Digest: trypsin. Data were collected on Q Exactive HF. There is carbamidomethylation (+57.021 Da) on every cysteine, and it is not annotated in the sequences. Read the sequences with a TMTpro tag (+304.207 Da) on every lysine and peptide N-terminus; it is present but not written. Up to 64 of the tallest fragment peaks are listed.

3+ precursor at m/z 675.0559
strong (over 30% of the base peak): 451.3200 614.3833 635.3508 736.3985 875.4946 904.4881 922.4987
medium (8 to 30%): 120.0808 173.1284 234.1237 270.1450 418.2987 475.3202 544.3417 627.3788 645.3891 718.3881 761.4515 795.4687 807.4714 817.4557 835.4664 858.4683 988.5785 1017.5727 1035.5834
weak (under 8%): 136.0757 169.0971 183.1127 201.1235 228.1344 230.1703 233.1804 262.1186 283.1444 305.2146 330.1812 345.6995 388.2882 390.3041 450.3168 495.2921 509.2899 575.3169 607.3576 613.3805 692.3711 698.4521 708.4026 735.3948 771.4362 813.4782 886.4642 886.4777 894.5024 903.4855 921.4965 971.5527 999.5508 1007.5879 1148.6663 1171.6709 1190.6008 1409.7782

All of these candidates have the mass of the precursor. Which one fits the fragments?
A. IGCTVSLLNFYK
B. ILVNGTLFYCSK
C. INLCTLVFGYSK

A
The number of matched b and y ions is 14 for A, 2 for B and 2 for C.

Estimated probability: 99%
Fragment annotation: 904.4881 b6-18; 614.3833 y2; 736.3985 b4; 922.4987 b6; 451.3200 y1; 635.3508 b3; 875.4946 y4; 761.4515 y3; 835.4664 b5; 718.3881 b4-18; 817.4557 b5-18; 418.2987 b1; 1035.5834 b7; 1017.5727 b7-18; 120.0808 imm F; 475.3202 b2; 858.4683 y4-17; 988.5785 y5; 807.4714 a5; 173.1284 internal TV-28; 234.1237 internal NF-28; 228.1344 internal LN; 136.0757 imm Y; 305.2146 tag ion; 1409.7782 b10; 971.5527 y5-17; 201.1235 internal TV; 708.4026 a4; 262.1186 internal NF; 1007.5879 a7; 1148.6663 b8; 607.3576 a3; 894.5024 a6; 390.3041 a1; 1171.6709 y7-17; 183.1127 internal TV-18